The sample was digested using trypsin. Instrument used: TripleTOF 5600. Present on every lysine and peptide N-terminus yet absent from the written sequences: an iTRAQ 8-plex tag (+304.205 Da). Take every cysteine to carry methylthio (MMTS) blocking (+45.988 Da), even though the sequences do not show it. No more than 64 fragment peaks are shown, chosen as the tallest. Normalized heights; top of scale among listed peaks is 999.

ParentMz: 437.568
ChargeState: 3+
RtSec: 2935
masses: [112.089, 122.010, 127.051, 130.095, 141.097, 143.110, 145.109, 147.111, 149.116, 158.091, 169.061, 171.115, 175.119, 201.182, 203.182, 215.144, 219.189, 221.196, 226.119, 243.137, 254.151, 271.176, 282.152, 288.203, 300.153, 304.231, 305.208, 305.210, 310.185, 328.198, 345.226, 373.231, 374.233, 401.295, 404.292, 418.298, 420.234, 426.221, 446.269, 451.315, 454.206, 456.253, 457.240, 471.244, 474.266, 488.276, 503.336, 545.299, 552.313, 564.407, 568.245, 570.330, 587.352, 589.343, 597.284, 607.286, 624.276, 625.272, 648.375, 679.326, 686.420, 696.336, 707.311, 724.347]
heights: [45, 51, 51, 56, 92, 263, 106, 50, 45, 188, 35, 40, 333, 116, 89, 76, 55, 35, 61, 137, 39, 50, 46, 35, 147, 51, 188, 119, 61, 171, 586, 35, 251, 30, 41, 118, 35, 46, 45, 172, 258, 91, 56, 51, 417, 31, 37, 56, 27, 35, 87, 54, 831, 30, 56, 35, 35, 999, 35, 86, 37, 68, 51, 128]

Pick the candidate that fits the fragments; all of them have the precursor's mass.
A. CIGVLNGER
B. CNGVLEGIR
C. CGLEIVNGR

Answer: B
Matched b and y fragment ions: 2 for A, 10 for B and 2 for C.

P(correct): 99%
What each peak is: b3 625.272 | y5 587.352 | y3 345.226 | y4 474.266 | y1 175.119 | b1 454.206 | y1-NH3 158.091 | y3-NH3 328.198 | internal LEG 300.153 | b4 724.347 | tag ion 305.210 | y4-H2O 456.253 | b2 568.245 | y4-NH3 457.240 | a3 597.284 | y5-NH3 570.330 | b4-NH3 707.311 | y2-NH3 271.176 | a1 426.221 | y6 686.420 | y2 288.203 | y8-H2O++ 420.234